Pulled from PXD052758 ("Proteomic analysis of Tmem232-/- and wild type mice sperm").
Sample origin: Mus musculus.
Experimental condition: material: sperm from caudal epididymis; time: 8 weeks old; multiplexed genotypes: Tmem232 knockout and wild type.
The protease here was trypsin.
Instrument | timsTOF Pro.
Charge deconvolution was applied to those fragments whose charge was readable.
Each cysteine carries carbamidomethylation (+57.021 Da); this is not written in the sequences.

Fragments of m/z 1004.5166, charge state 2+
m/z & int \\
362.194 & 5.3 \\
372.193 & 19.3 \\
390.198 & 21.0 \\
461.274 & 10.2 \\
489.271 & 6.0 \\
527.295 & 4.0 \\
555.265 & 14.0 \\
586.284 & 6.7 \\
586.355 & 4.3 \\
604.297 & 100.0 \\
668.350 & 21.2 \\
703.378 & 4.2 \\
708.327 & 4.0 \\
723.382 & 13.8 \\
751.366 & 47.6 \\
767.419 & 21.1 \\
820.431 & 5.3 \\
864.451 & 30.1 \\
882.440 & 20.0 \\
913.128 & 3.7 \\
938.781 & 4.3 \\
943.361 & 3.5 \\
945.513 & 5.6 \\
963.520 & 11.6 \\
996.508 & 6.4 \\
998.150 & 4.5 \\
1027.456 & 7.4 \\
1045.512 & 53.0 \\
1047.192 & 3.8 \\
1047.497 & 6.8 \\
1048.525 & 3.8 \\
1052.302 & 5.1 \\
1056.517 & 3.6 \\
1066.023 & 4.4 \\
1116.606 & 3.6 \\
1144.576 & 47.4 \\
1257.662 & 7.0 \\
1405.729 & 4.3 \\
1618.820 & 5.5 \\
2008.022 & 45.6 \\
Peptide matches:
1. (+26.02)-VTYVDFLVYDVLDQHR - 85%
Backbone bonds with an ion: 10 of 15
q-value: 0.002
Protein match: Glutathione S-transferase Mu 2 (Gstm2, P15626)
Protein positions: 153-168
Species: Mus musculus
Order not shown by the fragments: V1-Y3, D13-R16
Assignments: b5 at 604.297, y8 at 1045.512, b6 at 751.366, y9 at 1144.576, p at 2008.022, b7 at 864.451, y5 at 668.350, y6 at 767.419, b3 at 390.198, y7 at 882.440, b3-H2O at 372.193, y4 at 555.265, b8 at 963.520, a4 at 461.274, y10 at 1257.662, b5-H2O at 586.284, b4 at 489.271, b8-H2O at 945.513, y13 at 1618.820